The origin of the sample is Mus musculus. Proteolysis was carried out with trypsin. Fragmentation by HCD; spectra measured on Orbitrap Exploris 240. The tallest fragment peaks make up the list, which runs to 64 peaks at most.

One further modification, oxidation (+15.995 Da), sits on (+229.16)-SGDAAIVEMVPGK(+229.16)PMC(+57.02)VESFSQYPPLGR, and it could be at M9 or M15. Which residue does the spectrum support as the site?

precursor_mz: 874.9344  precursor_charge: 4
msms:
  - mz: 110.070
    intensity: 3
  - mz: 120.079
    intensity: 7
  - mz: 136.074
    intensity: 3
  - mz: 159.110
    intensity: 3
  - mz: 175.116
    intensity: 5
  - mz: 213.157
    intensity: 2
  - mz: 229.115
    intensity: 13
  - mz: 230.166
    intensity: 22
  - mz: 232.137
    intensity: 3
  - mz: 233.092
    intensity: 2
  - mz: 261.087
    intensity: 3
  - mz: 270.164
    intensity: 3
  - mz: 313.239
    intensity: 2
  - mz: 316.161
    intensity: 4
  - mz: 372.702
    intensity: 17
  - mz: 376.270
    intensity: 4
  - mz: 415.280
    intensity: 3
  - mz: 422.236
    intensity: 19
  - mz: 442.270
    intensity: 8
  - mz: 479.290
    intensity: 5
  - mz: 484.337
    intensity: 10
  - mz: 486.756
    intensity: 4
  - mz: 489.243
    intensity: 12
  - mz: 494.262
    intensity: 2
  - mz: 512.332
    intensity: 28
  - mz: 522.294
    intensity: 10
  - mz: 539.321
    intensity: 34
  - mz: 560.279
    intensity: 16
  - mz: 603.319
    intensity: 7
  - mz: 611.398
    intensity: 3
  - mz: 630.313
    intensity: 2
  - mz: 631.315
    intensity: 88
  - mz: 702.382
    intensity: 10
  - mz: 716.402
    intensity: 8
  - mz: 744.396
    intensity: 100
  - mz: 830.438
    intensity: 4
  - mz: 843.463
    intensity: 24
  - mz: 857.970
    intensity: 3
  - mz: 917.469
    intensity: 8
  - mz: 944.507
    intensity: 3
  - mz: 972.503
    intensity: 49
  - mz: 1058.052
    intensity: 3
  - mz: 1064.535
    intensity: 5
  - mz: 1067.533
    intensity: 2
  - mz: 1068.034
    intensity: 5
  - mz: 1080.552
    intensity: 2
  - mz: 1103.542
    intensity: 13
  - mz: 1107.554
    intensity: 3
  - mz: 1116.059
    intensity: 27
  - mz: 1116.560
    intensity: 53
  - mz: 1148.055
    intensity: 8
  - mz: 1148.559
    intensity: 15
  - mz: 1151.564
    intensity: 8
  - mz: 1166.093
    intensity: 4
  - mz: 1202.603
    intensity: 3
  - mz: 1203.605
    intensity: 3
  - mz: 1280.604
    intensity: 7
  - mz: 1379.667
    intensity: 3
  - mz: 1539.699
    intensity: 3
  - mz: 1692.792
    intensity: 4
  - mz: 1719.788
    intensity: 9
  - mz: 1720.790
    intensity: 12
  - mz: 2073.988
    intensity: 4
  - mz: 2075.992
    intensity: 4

Assigned site M15: (+229.16)-SGDAAIVEMVPGK(+229.16)PM(+15.99)C(+57.02)VESFSQYPPLGR. When tested against b9+ at 1103.542, y18++ at 1148.055 and b10+ at 1202.603, the placement at M15 holds and the placement at M9 does not.

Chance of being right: 0.99
Fragment ions: imm F 120.079 | imm Y 136.074 | y1+ 175.116 | IV internal 213.157 | VE internal 229.115 | intact tag 230.166 | y2+ 232.137 | EM-CO internal 233.092 | EM internal 261.087 | y5++ 270.164 | GK(+229.16) internal 415.280 | y4+ 442.270 | b3+ 489.243 | PGK(+229.16) internal 512.332 | y5-NH3+ 522.294 | y5+ 539.321 | b4+ 560.279 | a5+ 603.319 | VPGK(+229.16) internal 611.398 | b5+ 631.315 | y6+ 702.382 | a6+ 716.402 | b6+ 744.396 | y7+ 830.438 | b7+ 843.463 | y8+ 917.469 | a8+ 944.507 | b8+ 972.503 | y9+ 1064.535 | b9+ 1103.542 | y18-CH4SO++ 1116.059 | y18-CH4SO++ M+1 1116.560 | y18++ 1148.055 | y18++ M+1 1148.559 | y10+ 1151.564 | b10+ 1202.603 | b10+ M+1 1203.605 | y11+ 1280.604 | y12+ 1379.667 | y13+ 1539.699 | y15-CH4SO+ 1719.788 | y15-CH4SO+ M+1 1720.790